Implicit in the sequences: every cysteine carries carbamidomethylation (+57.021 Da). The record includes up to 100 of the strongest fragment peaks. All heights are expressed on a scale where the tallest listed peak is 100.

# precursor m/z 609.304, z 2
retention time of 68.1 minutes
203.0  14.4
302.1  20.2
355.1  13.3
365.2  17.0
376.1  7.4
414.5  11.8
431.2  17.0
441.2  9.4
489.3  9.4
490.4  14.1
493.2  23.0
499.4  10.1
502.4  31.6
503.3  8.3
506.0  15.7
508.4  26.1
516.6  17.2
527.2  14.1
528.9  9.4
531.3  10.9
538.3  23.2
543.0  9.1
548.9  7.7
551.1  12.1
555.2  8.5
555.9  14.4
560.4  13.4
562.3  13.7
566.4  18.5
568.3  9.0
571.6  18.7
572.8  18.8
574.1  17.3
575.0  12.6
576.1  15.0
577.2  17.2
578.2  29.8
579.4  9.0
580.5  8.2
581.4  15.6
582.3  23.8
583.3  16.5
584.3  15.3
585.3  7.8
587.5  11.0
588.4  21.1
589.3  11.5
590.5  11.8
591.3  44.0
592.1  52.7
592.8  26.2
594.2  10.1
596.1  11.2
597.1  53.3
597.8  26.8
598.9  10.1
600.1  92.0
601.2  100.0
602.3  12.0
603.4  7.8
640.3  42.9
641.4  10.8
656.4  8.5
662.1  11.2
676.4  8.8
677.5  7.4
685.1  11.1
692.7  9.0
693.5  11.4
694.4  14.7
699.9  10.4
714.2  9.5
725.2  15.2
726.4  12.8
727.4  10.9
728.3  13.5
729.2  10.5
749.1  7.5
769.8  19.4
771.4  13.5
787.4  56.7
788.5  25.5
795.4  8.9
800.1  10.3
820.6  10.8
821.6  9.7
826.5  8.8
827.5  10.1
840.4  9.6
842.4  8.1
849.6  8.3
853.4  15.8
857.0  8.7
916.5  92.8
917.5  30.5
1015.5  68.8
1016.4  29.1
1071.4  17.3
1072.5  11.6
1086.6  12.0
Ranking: {"MAVEFFQFAK": 0.99}
Modifications: none
Monoisotopic mass: 1216.5951 Da
Bonds covered: 7 of 9
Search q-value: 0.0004
Annotation:
365.2,y3
640.3,y5
787.4,y6
916.5,y7
1015.5,y8
508.4,y8++
1086.6,y9
203.0,b2
302.1,b3
431.2,b4
578.2,b5
725.2,b6
853.4,b7
600.1,p-H2O++
601.2,p-NH3++
579.4,b5 13C
641.4,y5 13C
788.5,y6 13C
917.5,y7 13C
1016.4,y8 13C

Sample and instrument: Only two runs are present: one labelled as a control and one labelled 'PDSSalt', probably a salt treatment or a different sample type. The sample was digested using trypsin. Method used for fragmentation: CID. Fragment tolerance: 0.5 m/z.